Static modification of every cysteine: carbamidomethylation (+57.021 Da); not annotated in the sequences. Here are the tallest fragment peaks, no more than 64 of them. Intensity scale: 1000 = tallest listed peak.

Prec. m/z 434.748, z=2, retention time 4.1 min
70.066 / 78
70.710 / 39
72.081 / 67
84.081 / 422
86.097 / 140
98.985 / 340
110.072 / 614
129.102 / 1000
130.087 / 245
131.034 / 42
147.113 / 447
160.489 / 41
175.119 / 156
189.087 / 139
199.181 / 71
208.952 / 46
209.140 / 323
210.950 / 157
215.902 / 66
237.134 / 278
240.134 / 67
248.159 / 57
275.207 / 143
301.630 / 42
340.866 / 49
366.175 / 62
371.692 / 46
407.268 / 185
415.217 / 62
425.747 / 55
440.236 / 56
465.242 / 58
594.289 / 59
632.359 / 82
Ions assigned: 72.081 imm(V) | 84.081 imm(K-NH3) | 110.072 imm(H) | 129.102 y1-H2O | 130.087 y1-NH3 | 147.113 y1 | 209.140 a2 | 237.134 b2 | 275.207 y2 | 366.175 b3 | 465.242 b4 | 594.289 b5 | 632.359 y5
Top candidate: HVEVEKK (prob. 99%)
Modifications: none
Chemical formula: C38H65N11O12
Monoisotopic mass: 867.4814 Da
Intensity explained: 66%
Residues whose order the peaks leave open: H1-V2

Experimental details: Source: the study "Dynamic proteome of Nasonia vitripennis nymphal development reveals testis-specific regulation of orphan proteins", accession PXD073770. The biological source of the sample is Nasonia vitripennis. Digestion of the proteins employed trypsin. The instrument in this experiment was Q Exactive HF.